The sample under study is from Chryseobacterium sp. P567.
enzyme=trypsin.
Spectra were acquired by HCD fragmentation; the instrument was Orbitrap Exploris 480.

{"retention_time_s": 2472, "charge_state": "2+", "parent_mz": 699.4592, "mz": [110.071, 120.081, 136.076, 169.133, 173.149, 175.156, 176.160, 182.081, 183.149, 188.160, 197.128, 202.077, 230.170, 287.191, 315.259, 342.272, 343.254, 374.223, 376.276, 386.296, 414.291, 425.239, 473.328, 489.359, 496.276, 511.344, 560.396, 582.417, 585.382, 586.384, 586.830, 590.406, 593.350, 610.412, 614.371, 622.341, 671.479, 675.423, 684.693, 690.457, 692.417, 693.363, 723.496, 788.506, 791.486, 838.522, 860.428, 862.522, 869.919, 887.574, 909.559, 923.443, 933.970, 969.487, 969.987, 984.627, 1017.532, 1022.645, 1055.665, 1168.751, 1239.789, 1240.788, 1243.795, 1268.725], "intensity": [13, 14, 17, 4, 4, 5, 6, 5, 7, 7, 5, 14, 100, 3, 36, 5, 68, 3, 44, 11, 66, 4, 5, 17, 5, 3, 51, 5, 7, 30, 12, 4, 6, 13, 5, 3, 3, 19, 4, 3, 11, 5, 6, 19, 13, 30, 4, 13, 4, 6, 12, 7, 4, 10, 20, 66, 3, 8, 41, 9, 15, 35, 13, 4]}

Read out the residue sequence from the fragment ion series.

For the precursor at m/z 699.4592 in charge state 2+, the neutral mass is 1396.904 Da.

Reading the y ions from the C-terminus, with water plus a proton (19.018) as the start:
y1 376.276: +357.258 = K(+229.16)
y2 489.359: +113.083 = L/I
y3 560.396: +71.037 = A
y4 675.423: +115.027 = D
y5 788.506: +113.083 = L/I
y6 887.574: +99.068 = V
y7 984.627: +97.053 = P
y8 1055.665: +71.038 = A
Spacing between the final y ion and MH+: 342.25 = L/I with the terminal +229.16

b ladder, starting at 1.007 for a proton, read from the N-terminus:
b1 343.254: +342.247 = L/I with the terminal +229.16
b2 414.291: +71.037 = A
b3 511.344: +97.053 = P
b4 610.412: +99.068 = V
b5 723.496: +113.084 = L/I
b6 838.522: +115.026 = D
b7 909.559: +71.037 = A
b8 1022.645: +113.086 = L/I
Between the last b ion and the whole peptide (MH+ - H2O): 357.26 = K(+229.16)

The match is the peptide [TMT6plex]-IAPVLDALK[TMT6plex]. Its calculated mass is 1396.906 Da. Note that the steps do not separate L from I.

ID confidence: 0.99
Identified fragments: cleaved tag (230.170), b1 (343.254), b2 (414.291), y7 (984.627), y3 (560.396), y1 (376.276), y8 (1055.665), a1 (315.259), b6 (838.522), y4 (675.423), y5 (788.506), y2 (489.359), b4 (610.412), b7 (909.559), a2 (386.296), b8 (1022.645), b5 (723.496), y6 (887.574), internal PVLDA (496.276), a4 (582.417), internal PV (197.128), internal PVLD (425.239), internal PV-28 (169.133), precursor-18^2 (690.457), b3 (511.344)